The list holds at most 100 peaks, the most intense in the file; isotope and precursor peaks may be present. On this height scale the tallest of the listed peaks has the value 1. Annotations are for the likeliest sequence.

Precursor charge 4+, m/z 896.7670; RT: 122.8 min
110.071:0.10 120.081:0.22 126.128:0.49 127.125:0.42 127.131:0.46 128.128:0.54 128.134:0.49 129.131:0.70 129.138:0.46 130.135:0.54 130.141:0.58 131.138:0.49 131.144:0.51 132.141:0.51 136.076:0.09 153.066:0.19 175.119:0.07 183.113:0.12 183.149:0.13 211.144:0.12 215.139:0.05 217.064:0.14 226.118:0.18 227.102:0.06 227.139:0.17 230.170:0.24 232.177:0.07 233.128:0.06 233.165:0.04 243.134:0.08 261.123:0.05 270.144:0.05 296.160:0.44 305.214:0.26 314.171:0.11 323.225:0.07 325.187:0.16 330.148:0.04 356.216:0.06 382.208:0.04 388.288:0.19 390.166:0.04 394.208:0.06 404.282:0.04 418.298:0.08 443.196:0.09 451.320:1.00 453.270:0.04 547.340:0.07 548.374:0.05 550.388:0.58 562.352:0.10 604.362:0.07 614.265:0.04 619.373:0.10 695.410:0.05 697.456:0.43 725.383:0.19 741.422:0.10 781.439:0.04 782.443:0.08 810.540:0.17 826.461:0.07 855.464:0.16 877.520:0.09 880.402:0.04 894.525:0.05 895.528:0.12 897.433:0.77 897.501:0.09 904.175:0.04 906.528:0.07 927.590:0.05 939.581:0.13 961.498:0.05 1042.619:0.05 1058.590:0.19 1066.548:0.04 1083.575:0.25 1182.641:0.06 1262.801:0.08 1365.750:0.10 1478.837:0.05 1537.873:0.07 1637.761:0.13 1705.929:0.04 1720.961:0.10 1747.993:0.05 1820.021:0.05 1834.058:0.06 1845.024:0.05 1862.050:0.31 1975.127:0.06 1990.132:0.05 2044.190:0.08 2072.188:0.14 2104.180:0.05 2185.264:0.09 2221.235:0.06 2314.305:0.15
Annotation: 451.320 y1, 550.388 y2, 697.456 y3, 810.540 y4, 939.581 y5, 1262.801 y8, 227.139 b2, 314.171 b3, 296.160 b3-H2O, 443.196 b4-H2O, 325.187 internal PLN, 356.216 internal LIE, 382.208 internal PLNG, 453.270 internal EPLI, 927.590 internal PLNGLK(tmtpro), 120.081 immonium F, 305.214 intact tag, 126.128 reporter ion, 127.125 reporter ion, 127.131 reporter ion, 128.128 reporter ion, 128.134 reporter ion, 129.131 reporter ion, 129.138 reporter ion, 130.135 reporter ion, 130.141 reporter ion, 131.138 reporter ion, 131.144 reporter ion, 132.141 reporter ion
Sequences that fit:
  (ac)-ALSM(ox)PLNGLK(tmtpro)EEDK(tmtpro)EPLIELFVK(tmtpro) | 0.90
Molecular formula: C145[13C]21H274N30[15N]6O47S
Precursor mass error: -0.4 ppm
Explained intensity: 59%
Backbone bonds with an ion: 8 of 22
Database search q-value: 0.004
Protein match: Chloride intracellular channel protein 4 (Clic4, Q9QYB1)
Protein's organism: Mus musculus
Residues whose order the peaks leave open: A1-L2, M4-E15, P16-I18

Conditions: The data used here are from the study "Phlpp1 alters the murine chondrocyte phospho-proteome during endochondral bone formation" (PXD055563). Species sampled: Mus musculus. The sample: material: chondrocytes; extract: total protein (unenriched); fraction: 08. The protein sample was treated with trypsin for digestion. The instrument was Orbitrap Fusion Lumos.